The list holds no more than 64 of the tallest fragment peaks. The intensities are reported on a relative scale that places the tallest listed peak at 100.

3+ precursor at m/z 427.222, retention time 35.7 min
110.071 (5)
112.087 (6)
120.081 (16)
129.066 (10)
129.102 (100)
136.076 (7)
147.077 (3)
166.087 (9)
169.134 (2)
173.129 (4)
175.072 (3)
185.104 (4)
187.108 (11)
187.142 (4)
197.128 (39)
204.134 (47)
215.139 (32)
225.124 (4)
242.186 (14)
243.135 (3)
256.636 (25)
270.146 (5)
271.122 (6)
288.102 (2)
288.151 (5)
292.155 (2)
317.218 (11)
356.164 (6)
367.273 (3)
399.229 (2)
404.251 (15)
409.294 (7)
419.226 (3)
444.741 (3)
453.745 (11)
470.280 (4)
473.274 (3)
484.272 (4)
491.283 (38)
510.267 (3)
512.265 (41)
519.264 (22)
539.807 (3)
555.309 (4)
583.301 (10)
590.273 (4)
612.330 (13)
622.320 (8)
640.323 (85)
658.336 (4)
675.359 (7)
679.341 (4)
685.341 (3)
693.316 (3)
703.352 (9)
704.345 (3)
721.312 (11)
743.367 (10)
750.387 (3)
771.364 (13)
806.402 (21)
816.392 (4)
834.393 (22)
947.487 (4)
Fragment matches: 112.087 [imm. R-NH3]; 129.066 [internal-AG]; 147.077 [internal-SS-CO]; 175.072 [internal-SS]; 187.108 [y(2)-NH3]; 204.134 [y(2)]; 215.139 [a(2)]; 225.124 [b(2)-H2O]; 242.186 [internal-LK]; 243.135 [b(2)]; 256.636 [b(4)-H2O^2]; 288.151 [internal-MR]; 292.155 [b(5)-H2O^2]; 317.218 [y(3)]; 356.164 [b(3)-H2O]; 404.251 [y(4)]; 444.741 [y(9)-H2O^2]; 453.745 [y(9)^2]; 473.274 [y(5)-H2O]; 491.283 [y(5)]; 510.267 [y(10)-H2O^2]; 512.265 [b(4)-H2O]; 519.264 [y(10)^2]; 583.301 [b(5)-H2O]; 622.320 [y(6)]; 640.323 [b(6)-H2O]; 658.336 [b(6)]; 679.341 [y(7)]; 750.387 [y(8)]; 771.364 [b(7)-H2O]
First choice: EIMRAGMSSLKG 99%
Mods: none; Chemical formula: C52H94N16O17S2; Theoretical neutral mass: 1278.6424 Da; Matched intensity: 56%; Cleavages seen: 9 of 11; Protein match: T-complex protein 1 subunit zeta (CCT6A, P40227); Location: 520-531; Species: Homo sapiens

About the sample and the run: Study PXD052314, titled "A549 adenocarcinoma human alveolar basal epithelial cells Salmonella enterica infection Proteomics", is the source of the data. The study's record names Escherichia coli and Homo sapiens. Experimental condition: strain: A549; material: cells. There was no protease digestion in this experiment. For these measurements the instrument was Orbitrap Exploris 480 and fragmentation was done by HCD.